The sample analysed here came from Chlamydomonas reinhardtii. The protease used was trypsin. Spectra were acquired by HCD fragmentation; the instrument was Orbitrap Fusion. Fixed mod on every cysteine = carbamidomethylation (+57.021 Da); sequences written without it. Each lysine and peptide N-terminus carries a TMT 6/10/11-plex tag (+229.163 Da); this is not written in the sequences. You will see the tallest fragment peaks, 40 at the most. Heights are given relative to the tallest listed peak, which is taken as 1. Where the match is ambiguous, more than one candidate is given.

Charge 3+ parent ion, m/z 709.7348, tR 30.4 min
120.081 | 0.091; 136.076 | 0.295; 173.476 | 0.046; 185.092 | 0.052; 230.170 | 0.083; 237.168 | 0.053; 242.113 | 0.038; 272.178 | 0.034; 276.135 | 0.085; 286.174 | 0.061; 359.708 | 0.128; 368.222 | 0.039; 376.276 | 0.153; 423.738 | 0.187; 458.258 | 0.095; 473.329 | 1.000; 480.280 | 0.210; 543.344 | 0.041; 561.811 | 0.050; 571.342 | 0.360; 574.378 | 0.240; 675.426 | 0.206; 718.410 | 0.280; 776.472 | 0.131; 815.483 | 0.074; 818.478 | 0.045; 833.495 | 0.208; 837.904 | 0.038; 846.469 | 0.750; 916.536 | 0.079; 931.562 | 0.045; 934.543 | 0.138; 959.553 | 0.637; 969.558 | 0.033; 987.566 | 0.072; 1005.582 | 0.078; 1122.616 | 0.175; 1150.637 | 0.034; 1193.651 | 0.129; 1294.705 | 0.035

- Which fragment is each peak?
    376.276 y1 +K
  473.329 y2 +P
  237.168 y2(2+)
  574.378 y3 +T
  675.426 y4 +T
  776.472 y5 +T
  833.495 y6 +G
  934.543 y7 +T
  1005.582 y8 +A
  458.258 b2 +NN
  571.342 b3 +I
  718.410 b4 +F
  846.469 b5 +Q
  959.553 b6 +L
  1122.616 b7 +Y
  1193.651 b8 +A
  1294.705 b9 +T
  815.483 y6-H2O
  916.536 y7-H2O
  987.566 y8-H2O
  1150.637 y9-H2O
  543.344 a3
  818.478 a5
  931.562 a6
  276.135 int FQ
  120.081 immonium F
  136.076 immonium Y
  230.170 intact tag

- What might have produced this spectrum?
  1. NNIFQLYATGTTTPK (99%)

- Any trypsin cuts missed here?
  Zero.

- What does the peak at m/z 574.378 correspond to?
  The ion y3 accounts for m/z 574.378: the last 3 residues (TPK), charge 1+.

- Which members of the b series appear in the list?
  b2, b3, b4, b5, b6, b7, b8 and b9.